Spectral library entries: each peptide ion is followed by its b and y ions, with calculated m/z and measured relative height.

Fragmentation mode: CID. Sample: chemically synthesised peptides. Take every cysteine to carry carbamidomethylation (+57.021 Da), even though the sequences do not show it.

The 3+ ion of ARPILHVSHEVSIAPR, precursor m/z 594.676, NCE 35
- mz=175.119 height=278 ion=y1
- mz=228.146 height=1086 ion=b2
- mz=272.166 height=890 ion=y5++
- mz=272.172 height=890 ion=y2
- mz=276.187 height=226 ion=b5++
- mz=321.700 height=198 ion=y6++
- mz=325.198 height=392 ion=b3
- mz=343.209 height=1625 ion=y3
- mz=344.716 height=4106 ion=b6++
- mz=386.222 height=411 ion=y7++
- mz=394.250 height=2534 ion=b7++
- mz=438.282 height=3261 ion=b4
- mz=454.751 height=4792 ion=y8++
- mz=456.293 height=2230 ion=y4
- mz=498.267 height=5214 ion=y9++
- mz=506.296 height=3017 ion=b9++
- mz=543.325 height=6655 ion=y5
- mz=547.801 height=4021 ion=y10++
- mz=551.366 height=4362 ion=b5
- mz=570.817 height=8134 ion=b10++
- mz=616.331 height=1282 ion=y11++
- mz=620.352 height=5463 ion=b11++
- mz=642.393 height=9999 ion=y6
- mz=663.867 height=2357 ion=b12++
- mz=672.873 height=890 ion=y12++
- mz=688.425 height=4931 ion=b6
- mz=720.410 height=738 ion=b13++
- mz=729.415 height=288 ion=y13++
- mz=755.928 height=2573 ion=b14++
- mz=771.436 height=8725 ion=y7
- mz=777.941 height=8793 ion=y14++
- mz=787.494 height=5781 ion=b7
- mz=804.454 height=863 ion=b15++
- mz=874.526 height=3242 ion=b8
- mz=908.495 height=3015 ion=y8
- mz=995.527 height=4282 ion=y9
- mz=1011.585 height=177 ion=b9
- mz=1094.595 height=594 ion=y10
- mz=1231.654 height=42 ion=y11
- mz=1439.812 height=17 ion=b13

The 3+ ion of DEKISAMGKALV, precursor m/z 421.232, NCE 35
- mz=118.086 height=9 ion=y1
- mz=187.090 height=224 ion=b3++
- mz=231.170 height=222 ion=y2
- mz=244.166 height=390 ion=y5++
- mz=245.077 height=1115 ion=b2
- mz=287.148 height=360 ion=b5++
- mz=302.207 height=144 ion=y3
- mz=309.686 height=4213 ion=y6++
- mz=322.666 height=1177 ion=b6++
- mz=345.204 height=1075 ion=y7++
- mz=373.172 height=466 ion=b3
- mz=388.186 height=2683 ion=b7++
- mz=388.720 height=2683 ion=y8++
- mz=430.302 height=297 ion=y4
- mz=445.262 height=152 ion=y9++
- mz=486.256 height=459 ion=b4
- mz=487.324 height=9999 ion=y5
- mz=509.310 height=4758 ion=y10++
- mz=516.263 height=822 ion=b10++
- mz=572.805 height=4689 ion=b11++
- mz=573.288 height=4846 ion=b5
- mz=618.364 height=2315 ion=y6
- mz=644.325 height=7265 ion=b6
- mz=689.401 height=266 ion=y7
- mz=775.365 height=268 ion=b7
- mz=776.433 height=157 ion=y8
- mz=832.387 height=59 ion=b8
- mz=960.482 height=11 ion=b9
- mz=1031.519 height=16 ion=b10

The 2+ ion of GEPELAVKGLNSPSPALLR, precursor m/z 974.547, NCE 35
- mz=284.124 height=33 ion=b3
- mz=288.203 height=108 ion=y2
- mz=401.287 height=134 ion=y3
- mz=413.167 height=98 ion=b4
- mz=441.240 height=67 ion=b9++
- mz=472.324 height=117 ion=y4
- mz=526.251 height=401 ion=b5
- mz=534.314 height=87 ion=y10++
- mz=562.825 height=72 ion=y11++
- mz=569.377 height=848 ion=y5
- mz=597.288 height=1576 ion=b6
- mz=598.320 height=540 ion=b12++
- mz=646.846 height=62 ion=b13++
- mz=656.409 height=226 ion=y6
- mz=676.406 height=387 ion=y13++
- mz=690.362 height=112 ion=b14++
- mz=696.356 height=3303 ion=b7
- mz=711.925 height=602 ion=y14++
- mz=738.888 height=167 ion=b15++
- mz=753.462 height=2983 ion=y7
- mz=774.407 height=134 ion=b16++
- mz=824.451 height=428 ion=b8
- mz=840.494 height=2167 ion=y8
- mz=887.491 height=108 ion=b18++
- mz=954.537 height=2298 ion=y9
- mz=994.557 height=918 ion=b10
- mz=1067.621 height=1247 ion=y10
- mz=1108.600 height=1009 ion=b11
- mz=1124.642 height=9999 ion=y11
- mz=1195.632 height=787 ion=b12
- mz=1252.737 height=4397 ion=y12
- mz=1292.684 height=74 ion=b13
- mz=1351.806 height=1712 ion=y13
- mz=1379.717 height=203 ion=b14
- mz=1422.843 height=1395 ion=y14
- mz=1535.927 height=202 ion=y15
- mz=1547.806 height=215 ion=b16
- mz=1660.891 height=251 ion=b17
- mz=1664.969 height=118 ion=y16
- mz=1762.022 height=18 ion=y17
- mz=1773.974 height=685 ion=b18

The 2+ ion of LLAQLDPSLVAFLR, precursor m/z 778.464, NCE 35
- mz=227.175 height=241 ion=b2
- mz=288.203 height=311 ion=y2
- mz=298.213 height=288 ion=b3
- mz=403.250 height=2 ion=y7++
- mz=426.271 height=1304 ion=b4
- mz=435.271 height=780 ion=y3
- mz=506.309 height=1878 ion=y4
- mz=509.290 height=54 ion=y9++
- mz=539.355 height=1756 ion=b5
- mz=565.832 height=70 ion=y10++
- mz=605.377 height=958 ion=y5
- mz=629.861 height=884 ion=y11++
- mz=654.382 height=3850 ion=b6
- mz=665.380 height=2768 ion=y12++
- mz=718.461 height=208 ion=y6
- mz=721.922 height=189 ion=y13++
- mz=751.435 height=63 ion=b7
- mz=805.493 height=320 ion=y7
- mz=838.467 height=118 ion=b8
- mz=902.546 height=9999 ion=y8
- mz=951.551 height=499 ion=b9
- mz=1017.573 height=8954 ion=y9
- mz=1050.619 height=1024 ion=b10
- mz=1121.656 height=433 ion=b11
- mz=1130.657 height=4331 ion=y10
- mz=1258.715 height=676 ion=y11
- mz=1268.725 height=300 ion=b12
- mz=1329.753 height=680 ion=y12
- mz=1381.809 height=235 ion=b13
- mz=1442.837 height=3 ion=y13

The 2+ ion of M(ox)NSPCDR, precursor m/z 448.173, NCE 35
- mz=175.119 height=2522 ion=y1
- mz=262.086 height=6244 ion=b2
- mz=274.118 height=661 ion=y4++
- mz=290.146 height=1553 ion=y2
- mz=349.118 height=4450 ion=b3
- mz=374.656 height=1739 ion=y6++
- mz=450.177 height=74 ion=y3
- mz=547.229 height=9999 ion=y4
- mz=606.201 height=638 ion=b5
- mz=634.261 height=5107 ion=y5
- mz=721.228 height=1532 ion=b6
- mz=748.304 height=804 ion=y6